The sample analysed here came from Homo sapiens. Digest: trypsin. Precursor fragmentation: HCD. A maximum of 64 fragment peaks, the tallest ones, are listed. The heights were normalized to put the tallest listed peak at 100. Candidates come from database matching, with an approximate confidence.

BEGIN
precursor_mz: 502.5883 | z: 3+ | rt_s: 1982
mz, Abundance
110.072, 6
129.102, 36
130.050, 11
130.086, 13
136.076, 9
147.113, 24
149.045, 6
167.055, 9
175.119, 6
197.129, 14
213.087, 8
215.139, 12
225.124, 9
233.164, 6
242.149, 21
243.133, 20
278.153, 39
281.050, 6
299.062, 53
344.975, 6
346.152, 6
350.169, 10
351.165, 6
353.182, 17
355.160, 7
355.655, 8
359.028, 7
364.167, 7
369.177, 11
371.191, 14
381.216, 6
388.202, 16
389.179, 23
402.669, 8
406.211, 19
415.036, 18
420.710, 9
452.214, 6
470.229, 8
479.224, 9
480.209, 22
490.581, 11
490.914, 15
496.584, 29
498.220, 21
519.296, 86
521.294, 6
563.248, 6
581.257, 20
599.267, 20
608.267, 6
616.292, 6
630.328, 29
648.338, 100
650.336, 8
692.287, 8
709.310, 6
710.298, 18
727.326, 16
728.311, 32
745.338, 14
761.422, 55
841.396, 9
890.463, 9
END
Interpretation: QEKETELELQMK
Posterior probability: 99%
PTMs: none | Calculated mass: 1504.7443 Da | Cleavages seen: 7 of 11 | From protein: WD repeat-containing protein 75 (WDR75, Q8IWA0) | Location: 409-420
Fragment annotation: 129.102 y1-H2O, 130.086 y1-NH3, 147.113 y1, 215.139 int EL-CO, 225.124 int EL-H2O, 242.149 int LQ, 243.133 int EL, 278.153 y2, 353.182 int ELQ-H2O, 364.167 b6-H2O^2+, 369.177 b3-NH3, 371.191 int ELQ, 381.216 y6^2+, 388.202 y3-H2O, 406.211 y3, 420.710 b7-H2O^2+, 496.584 precursor-H2O^3+, 498.220 b4-NH3, 519.296 y4, 599.267 b5-NH3, 616.292 b5, 630.328 y5-H2O, 648.338 y5, 727.326 b6-H2O, 728.311 b6-NH3, 745.338 b6, 761.422 y6, 841.396 b7-NH3, 890.463 y7